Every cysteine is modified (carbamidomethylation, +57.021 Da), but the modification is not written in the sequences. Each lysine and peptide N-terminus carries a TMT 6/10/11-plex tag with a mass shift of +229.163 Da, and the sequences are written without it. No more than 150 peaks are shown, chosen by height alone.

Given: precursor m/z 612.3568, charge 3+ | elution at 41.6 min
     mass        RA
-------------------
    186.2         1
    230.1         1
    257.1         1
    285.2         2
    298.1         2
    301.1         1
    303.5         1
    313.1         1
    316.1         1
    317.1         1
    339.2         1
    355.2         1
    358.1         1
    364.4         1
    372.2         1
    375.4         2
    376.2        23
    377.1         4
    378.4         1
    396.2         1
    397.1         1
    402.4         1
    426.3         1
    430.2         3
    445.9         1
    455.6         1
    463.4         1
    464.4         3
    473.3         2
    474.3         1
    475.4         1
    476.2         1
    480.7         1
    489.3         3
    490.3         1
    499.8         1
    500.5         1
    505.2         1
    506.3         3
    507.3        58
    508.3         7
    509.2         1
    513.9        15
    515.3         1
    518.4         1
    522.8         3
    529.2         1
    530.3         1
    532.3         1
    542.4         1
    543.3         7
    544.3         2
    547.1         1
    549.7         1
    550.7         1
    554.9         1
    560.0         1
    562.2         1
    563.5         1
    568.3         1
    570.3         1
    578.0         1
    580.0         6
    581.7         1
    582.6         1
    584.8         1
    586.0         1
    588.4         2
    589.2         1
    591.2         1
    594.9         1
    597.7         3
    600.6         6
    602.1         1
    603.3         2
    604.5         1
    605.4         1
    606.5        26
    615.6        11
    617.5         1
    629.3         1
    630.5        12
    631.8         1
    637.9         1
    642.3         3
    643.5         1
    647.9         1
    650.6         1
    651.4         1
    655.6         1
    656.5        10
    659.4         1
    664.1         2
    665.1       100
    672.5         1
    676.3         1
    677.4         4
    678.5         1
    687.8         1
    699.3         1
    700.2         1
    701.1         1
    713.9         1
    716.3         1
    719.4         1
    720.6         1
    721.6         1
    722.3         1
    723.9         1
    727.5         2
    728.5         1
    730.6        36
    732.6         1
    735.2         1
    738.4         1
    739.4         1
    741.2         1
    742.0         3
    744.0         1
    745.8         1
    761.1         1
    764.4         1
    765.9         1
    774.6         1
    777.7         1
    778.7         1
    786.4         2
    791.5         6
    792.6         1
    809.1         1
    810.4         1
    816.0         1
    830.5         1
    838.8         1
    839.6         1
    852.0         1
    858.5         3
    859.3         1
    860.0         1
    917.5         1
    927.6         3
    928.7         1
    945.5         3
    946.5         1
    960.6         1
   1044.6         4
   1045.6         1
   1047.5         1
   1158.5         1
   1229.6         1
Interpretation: SLLSPMSVNAVMK
How sure: 0.99
Alternative assignments: none found
Mods: only the fixed ones | Elemental formula: C75[13C]8H145N17[15N]2O22S2 | Calculated mass: 1834.0462 Da | Explained intensity: 69% | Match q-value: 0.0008 | Species: Homo sapiens | Neutral mass: 1834.049 Da | Specificity: one end was not made by the enzyme | Residues whose order the peaks leave open: S1-L3, P5-M6
Identified fragments: 376.2 y1, 377.1 y1 isotope, 464.4 b7-H2O 2+, 507.3 y2, 508.3 y2 isotope, 513.9 b8-H2O 2+, 522.8 b8 2+, 543.3 b3, 544.3 b3 isotope, 580.0 b9 2+, 588.4 y3-H2O, 589.2 y3-H2O isotope, 603.3 y9 2+, 615.6 b10 2+, 630.5 b4, 665.1 b11 2+, 677.4 y4, 678.5 y4 isotope, 730.6 b12 2+, 791.5 y5, 792.6 y5 isotope, 858.5 b6, 859.3 b6 isotope, 945.5 b7, 946.5 b7 isotope, 1044.6 b8, 1045.6 b8 isotope

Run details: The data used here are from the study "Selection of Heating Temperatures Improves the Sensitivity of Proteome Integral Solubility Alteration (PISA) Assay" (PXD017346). Organism(s): Homo sapiens. Experimental condition: material: cell line lysate. Digested with trypsin. These are CID spectra acquired on Orbitrap Fusion. Low-resolution MS/MS; allow 0.5 m/z on fragment masses.